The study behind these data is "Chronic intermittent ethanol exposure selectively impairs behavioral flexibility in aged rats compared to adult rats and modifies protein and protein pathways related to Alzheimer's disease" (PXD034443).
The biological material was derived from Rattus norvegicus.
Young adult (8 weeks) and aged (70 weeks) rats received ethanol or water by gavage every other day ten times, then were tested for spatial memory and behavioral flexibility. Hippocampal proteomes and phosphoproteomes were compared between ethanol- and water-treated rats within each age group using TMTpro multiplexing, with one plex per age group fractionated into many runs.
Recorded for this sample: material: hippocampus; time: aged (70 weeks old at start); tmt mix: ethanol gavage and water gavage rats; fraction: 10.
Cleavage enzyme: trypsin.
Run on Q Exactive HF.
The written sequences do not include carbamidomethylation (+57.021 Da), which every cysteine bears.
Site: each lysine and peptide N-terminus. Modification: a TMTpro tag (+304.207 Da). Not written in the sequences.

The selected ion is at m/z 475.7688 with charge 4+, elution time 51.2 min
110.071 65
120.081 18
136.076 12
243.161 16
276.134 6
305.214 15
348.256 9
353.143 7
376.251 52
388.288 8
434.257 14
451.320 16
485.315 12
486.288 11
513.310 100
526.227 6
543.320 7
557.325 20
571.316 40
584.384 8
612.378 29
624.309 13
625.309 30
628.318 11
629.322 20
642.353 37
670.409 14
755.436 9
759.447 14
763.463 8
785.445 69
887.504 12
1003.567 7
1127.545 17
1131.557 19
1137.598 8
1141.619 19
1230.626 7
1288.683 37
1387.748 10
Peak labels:
451.320  y1 +K
763.463  y4 +PNT
1141.619  y7 +QID[Cation:Na]
571.316  y7++
1288.683  y8 +F
1387.748  y9 +V
376.251  b1 +A
513.310  b2 +H
612.378  b3 +V
759.447  b4 +F
887.504  b5 +Q
1137.598  b7 +ID[Cation:Na]
348.256  a1
485.315  a2
584.384  a3
276.134  FQ internal
526.227  FQID[Cation:Na] internal
110.071  imm H
120.081  imm F
305.214  tag ion
Hits:
1. AHVFQIDPNTK + a sodium ion in place of a proton (+21.982 Da) (site open) | 90%
Protein match: Homer protein homolog 1 (Homer1, Q9Z214) | Location: 11-21 | Taxon: Rattus norvegicus | Precursor neutral mass: 1899.046 Da